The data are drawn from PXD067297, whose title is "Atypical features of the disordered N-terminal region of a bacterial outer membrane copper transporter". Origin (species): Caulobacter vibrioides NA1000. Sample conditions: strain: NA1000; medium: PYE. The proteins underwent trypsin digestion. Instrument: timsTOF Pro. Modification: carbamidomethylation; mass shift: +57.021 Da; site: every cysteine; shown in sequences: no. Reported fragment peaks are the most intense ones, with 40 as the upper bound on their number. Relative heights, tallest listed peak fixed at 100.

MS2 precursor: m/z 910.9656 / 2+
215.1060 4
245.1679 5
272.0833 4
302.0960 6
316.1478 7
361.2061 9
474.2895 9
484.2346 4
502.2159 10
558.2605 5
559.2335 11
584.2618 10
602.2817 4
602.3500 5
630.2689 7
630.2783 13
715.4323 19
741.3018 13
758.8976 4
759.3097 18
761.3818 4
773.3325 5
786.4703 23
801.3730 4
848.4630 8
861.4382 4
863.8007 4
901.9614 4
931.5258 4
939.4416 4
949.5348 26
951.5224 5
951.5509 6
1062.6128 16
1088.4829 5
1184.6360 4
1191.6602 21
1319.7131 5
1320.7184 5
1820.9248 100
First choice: VTDADGAELYALQIVDK
Certainty: 99%
Elemental formula: C80H129N19O29; Calculated monoisotopic mass: 1819.9204 Da; Mass error: -2.0 ppm; Intensity explained: 77%; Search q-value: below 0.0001; From protein: Uncharacterized protein (CCNA_03773, A0A0H3CFW6); Residues: 209-225; Order not fixed by the main ion series: T2-D3, A4-D5, V15-K17
Peak annotations: 1820.9248 [precursor]; 949.5348 [y8]; 786.4703 [y7]; 1191.6602 [y10]; 715.4323 [y6]; 759.3097 [b8]; 1062.6128 [y9]; 741.3018 [b8-H2O]; 559.2335 [b6]; 502.2159 [b5]; 361.2061 [y3]; 474.2895 [y4]; 316.1478 [b3]; 630.2689 [b7]; 302.0960 [int(DAD)]; 602.3500 [y5]; 1088.4829 [b11-H2O]; 1319.7131 [y12]; 1320.7184 [y12+i]; 931.5258 [y8-H2O]; 901.9614 [precursor-H2O²⁺]; 861.4382 [y16²⁺]